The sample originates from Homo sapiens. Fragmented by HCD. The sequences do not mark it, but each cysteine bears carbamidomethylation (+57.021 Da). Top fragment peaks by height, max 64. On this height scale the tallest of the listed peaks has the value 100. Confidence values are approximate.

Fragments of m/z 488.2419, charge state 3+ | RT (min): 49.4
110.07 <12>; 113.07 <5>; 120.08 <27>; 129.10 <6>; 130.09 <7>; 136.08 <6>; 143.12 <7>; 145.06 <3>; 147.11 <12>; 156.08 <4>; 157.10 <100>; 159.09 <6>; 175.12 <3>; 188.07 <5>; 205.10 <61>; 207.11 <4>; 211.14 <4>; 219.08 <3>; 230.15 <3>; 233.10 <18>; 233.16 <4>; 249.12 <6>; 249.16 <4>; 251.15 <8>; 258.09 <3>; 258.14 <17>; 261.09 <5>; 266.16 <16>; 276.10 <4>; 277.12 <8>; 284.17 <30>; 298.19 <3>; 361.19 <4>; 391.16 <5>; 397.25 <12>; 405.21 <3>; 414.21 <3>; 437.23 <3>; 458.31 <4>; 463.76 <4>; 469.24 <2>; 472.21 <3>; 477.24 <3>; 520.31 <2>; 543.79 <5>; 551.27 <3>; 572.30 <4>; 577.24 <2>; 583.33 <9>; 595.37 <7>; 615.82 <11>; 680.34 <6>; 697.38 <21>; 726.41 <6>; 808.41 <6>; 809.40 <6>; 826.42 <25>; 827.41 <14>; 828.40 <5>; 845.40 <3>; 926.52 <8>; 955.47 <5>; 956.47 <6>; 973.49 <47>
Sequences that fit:
1. TMSGIFENWLHK [0.99]
Modified residues: none
Elemental formula: C67H99N17O18S
Calculated monoisotopic mass: 1461.7075 Da
Precursor error: -2.5 ppm
Explained intensity: 66%
Bond coverage: 10 of 11
Protein's organism: Homo sapiens
Measured neutral mass: 1461.704 Da
Marked peaks: 205.10 a2, 973.49 y7, 284.17 y2, 120.08 Imm-F, 826.42 y6, 697.38 y5, 233.10 b2, 258.14 internal SGI, 266.16 y2-H2O, 397.25 y3, 147.11 y1, 110.07 Imm-H, 615.82 y10++, 583.33 y4, 251.15 internal LH, 277.12 internal FE, 130.09 y1-NH3, 159.09 Imm-W, 680.34 y5-NH3, 808.41 y6-H2O, 249.12 internal FE-CO, 129.10 y1-H2O, 956.47 y7-NH3, 809.40 y6-NH3, 543.79 y8++, 955.47 y7-H2O, 391.16 internal FEN, 572.30 y9++, 276.10 internal MSG, 258.09 internal MSG-H2O, 405.21 internal SGIF, 219.08 internal MS, 145.06 internal SG, 414.21 internal NWL, 437.23 internal WLH, 551.27 internal NWLH, 577.24 internal FENW